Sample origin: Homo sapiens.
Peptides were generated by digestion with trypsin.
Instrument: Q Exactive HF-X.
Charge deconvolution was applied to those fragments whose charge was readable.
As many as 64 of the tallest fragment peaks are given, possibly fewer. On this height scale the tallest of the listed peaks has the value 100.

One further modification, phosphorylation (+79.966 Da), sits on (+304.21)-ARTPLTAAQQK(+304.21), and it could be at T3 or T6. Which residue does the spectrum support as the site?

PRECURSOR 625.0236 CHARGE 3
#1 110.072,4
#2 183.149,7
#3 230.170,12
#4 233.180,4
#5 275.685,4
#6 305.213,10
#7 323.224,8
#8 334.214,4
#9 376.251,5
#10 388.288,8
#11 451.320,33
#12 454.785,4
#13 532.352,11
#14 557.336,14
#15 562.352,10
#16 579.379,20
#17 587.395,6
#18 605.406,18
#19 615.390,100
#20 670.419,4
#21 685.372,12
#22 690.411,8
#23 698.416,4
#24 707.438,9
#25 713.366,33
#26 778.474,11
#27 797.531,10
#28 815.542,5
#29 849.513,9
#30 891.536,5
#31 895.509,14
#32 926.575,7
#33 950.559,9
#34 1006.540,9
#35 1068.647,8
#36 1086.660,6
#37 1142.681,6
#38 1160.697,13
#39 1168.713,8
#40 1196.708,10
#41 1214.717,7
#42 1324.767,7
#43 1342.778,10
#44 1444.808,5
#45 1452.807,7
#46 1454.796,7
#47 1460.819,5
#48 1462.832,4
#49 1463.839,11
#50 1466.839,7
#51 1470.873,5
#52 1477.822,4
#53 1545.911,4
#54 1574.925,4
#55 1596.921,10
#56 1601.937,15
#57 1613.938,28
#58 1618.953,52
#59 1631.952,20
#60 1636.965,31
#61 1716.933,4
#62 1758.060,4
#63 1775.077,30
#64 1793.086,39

T3, not T6, is consistent with b3 at 713.366, y6 at 950.559 and y8 at 1160.697. The site of modification is T3; the peptide is (+304.21)-ART(+79.97)PLTAAQQK(+304.21).

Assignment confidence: almost certain, 99%
Identified fragments: b3-H3PO4 (615.39) | b3 (713.37) | y1 (451.32) | y2 (579.38) | y8 (1160.70) | a3 (685.37) | b2 (532.35) | y4 (778.47) | intact tag (305.21) | b9-H3PO4 (1196.71) | y2-NH3 (562.35) | b6-H2O (1006.54) | y5 (849.51) | y6 (950.56) | y3 (707.44) | y3-NH3 (690.41) | b8-H3PO4 (1068.65) | b6-H3PO4 (926.58) | b10-H3PO4 (1324.77) | y8-H2O (1142.68) | b1 (376.25)